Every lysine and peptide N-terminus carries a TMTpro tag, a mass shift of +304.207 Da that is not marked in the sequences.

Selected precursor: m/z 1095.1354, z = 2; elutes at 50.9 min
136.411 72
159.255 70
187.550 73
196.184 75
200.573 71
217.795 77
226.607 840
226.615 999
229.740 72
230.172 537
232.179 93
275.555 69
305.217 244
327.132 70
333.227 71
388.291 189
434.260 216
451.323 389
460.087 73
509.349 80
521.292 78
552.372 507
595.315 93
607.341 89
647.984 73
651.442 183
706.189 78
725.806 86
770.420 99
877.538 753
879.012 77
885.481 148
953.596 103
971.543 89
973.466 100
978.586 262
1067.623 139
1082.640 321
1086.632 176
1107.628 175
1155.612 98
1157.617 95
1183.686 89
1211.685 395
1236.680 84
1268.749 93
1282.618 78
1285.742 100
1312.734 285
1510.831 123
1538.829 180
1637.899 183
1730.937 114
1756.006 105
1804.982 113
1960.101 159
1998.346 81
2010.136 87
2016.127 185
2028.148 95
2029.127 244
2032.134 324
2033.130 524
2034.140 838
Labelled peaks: y1 451.323; y2 552.372; y3 651.442; y5 877.538; y6 978.586; y7 1107.628; y8 1236.680; y10 1756.006; b1 434.260; b2 521.292; b3 953.596; b4 1082.640; b5 1211.685; b6 1312.734; b8 1538.829; b9 1637.899; a5 1183.686; a8 1510.831; prec-NH3 2+ 1086.632; cleaved tag 305.217
Plausible peptides:
#1 ESKEETPEVTK, firm, 99%
Monoisotopic mass: 2188.2409 Da
Matched intensity: 38%
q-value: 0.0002
Protein's organism: Mus musculus
Neutral mass: 2188.256 Da
Order not fixed by the main ion series: P7-E8

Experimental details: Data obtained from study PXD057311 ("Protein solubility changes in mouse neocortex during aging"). The sample was obtained from Mus musculus. Experimental condition: run type: fraction series; material: neocortex; fraction: basic pH fraction 54. Protein digestion was performed with trypsin. The instrument was Orbitrap Exploris 480, and the fragmentation method was HCD.